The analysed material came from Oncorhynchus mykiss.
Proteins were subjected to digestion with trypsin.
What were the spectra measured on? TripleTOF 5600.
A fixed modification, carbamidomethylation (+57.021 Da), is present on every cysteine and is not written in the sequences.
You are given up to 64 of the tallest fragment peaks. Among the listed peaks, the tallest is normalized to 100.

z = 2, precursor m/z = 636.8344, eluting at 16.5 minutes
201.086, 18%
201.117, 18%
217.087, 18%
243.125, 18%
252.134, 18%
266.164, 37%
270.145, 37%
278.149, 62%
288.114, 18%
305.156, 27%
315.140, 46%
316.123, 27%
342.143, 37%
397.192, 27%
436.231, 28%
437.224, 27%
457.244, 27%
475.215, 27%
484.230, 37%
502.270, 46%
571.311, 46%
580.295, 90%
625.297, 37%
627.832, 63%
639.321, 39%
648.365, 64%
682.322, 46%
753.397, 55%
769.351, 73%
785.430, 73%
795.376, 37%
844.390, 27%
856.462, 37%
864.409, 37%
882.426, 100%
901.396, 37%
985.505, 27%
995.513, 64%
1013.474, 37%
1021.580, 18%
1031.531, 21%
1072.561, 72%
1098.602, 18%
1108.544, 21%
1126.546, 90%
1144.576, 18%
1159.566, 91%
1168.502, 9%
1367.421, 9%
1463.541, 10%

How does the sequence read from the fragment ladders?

The precursor appears at m/z 636.8344 with charge 2+; its neutral mass is 1271.654 Da.

The y-ion series, read from the C-terminus, with a start of 19.018 (water plus a proton):
y2 278.149: +259.131 = possibly K + M
y(n) 648.365: +370.216 = an unassigned stretch
y(n) 785.430: +137.065 = H
y(n) 856.462: +71.032 = A
y(n) 985.505: +129.043 = E
y(n) 1159.566: +174.061 = perhaps S + S
Spacing between the final y ion and MH+: 113.10 = L/I

b series (read from the N-terminus; start 1.007, a proton):
b(n) 625.297: +624.290 = an unassigned stretch
b(n) 753.397: +128.100 = K
b(n) 882.426: +129.029 = E
b(n) 995.513: +113.087 = L/I
b(n) 1126.546: +131.033 = M
From the last b ion to the whole peptide (MH+ - H2O): 128.10 = K

Sequence with mass gaps: L<gap 174.061>EAHKELMK. Mass does not tell L from I, so L stands for either.

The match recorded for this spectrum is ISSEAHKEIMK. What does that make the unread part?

Gap 174.061 -> SS (174.064)
Whole peptide: calculated 1271.654 Da, measured 1271.654.

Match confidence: 99%
Ions assigned:
y2	278.149
y5	648.365
y6	785.430
y7	856.462
y8	985.505
y9	1072.561
y10	1159.566
y10^2	580.295
b6	625.297
b7	753.397
b8	882.426
b9	995.513
b10	1126.546
y4-18	502.270
b3-18	270.145
b8-18	864.409
b10-18	1108.544
precursor-18^2	627.832
int(EA)	201.086
int(SEA)	288.114